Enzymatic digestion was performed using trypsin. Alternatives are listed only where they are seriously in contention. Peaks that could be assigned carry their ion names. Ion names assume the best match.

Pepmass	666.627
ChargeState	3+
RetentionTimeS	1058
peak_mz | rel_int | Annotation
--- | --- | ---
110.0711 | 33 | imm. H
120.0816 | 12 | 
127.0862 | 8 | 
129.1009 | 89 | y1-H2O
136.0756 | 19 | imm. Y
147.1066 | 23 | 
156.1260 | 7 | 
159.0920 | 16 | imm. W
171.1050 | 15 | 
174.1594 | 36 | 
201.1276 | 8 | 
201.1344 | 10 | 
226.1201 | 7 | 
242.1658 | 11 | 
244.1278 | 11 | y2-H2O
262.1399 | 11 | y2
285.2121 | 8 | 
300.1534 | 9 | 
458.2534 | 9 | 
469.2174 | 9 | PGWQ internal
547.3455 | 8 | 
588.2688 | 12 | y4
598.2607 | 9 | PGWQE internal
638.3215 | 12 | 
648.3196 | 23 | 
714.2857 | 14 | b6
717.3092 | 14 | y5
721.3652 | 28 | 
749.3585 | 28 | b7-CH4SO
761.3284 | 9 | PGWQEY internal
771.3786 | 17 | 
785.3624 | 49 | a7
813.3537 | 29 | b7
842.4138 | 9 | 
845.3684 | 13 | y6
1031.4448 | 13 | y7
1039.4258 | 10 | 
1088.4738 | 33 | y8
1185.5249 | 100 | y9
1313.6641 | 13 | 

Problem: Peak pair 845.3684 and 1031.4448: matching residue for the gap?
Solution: Here the gap is 186.0764, a match for tryptophan (W) with its residue mass of 186.0793.

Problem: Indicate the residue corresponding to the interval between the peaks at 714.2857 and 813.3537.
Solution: A difference of 99.0680 is observed; it matches valine (V), residue mass 99.0684.

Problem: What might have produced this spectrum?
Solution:
* HGM[Oxidation]KDEVPGWQEYYDK	0.99

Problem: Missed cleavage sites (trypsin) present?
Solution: Yes: after K4 (1 in all).

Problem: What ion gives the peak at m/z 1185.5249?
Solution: m/z 1185.5249 corresponds to y9, i.e. the last 9 residues (PGWQEYYDK), charge 1+.